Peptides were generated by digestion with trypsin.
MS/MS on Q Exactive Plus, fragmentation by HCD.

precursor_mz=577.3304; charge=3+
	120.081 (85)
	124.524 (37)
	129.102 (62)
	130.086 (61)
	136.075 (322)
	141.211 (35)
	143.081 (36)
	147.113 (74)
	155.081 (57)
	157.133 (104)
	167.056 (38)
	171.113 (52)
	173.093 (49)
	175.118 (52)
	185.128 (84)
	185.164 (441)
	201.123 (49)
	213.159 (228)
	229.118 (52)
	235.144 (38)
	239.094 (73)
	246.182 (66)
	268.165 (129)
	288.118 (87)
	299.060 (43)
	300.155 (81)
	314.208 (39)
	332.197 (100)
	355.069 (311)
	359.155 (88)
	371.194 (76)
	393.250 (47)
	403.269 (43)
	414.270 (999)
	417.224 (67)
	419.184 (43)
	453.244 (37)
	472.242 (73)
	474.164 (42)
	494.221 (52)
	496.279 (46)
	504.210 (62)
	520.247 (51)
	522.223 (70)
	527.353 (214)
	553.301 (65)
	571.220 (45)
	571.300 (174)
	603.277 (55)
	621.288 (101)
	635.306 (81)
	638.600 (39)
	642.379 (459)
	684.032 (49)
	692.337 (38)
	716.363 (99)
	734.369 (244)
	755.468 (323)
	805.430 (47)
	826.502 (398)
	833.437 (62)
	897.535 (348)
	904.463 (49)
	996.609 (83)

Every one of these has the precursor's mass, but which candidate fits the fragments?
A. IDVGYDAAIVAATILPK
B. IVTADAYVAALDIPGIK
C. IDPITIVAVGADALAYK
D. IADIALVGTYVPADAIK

Chosen: B (IVTADAYVAALDIPGIK). b and y ions matched to peaks: 2 for A, 14 for B, 2 for C and 3 for D.

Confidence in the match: 0.99
Fragment matches:
129.10 → y1-H2O
130.09 → y1-NH3
136.08 → imm Y
143.08 → int. AA
147.11 → y1
155.08 → int. PG
157.13 → int. AL-CO
171.11 → int. VA
173.09 → int. TA
185.13 → int. AL
185.16 → a2
201.12 → int. VT
213.16 → b2
229.12 → int. LD
268.17 → int. IPG
288.12 → int. TAD
300.16 → int. ALD
314.21 → b3
359.16 → int. TADA
371.19 → int. AALD
414.27 → y4
527.35 → y5
553.30 → b6-H2O
571.30 → b6
642.38 → y6
716.36 → b7-H2O
734.37 → b7
755.47 → y7
826.50 → y8
833.44 → b8
897.54 → y9
904.46 → b9
996.61 → y10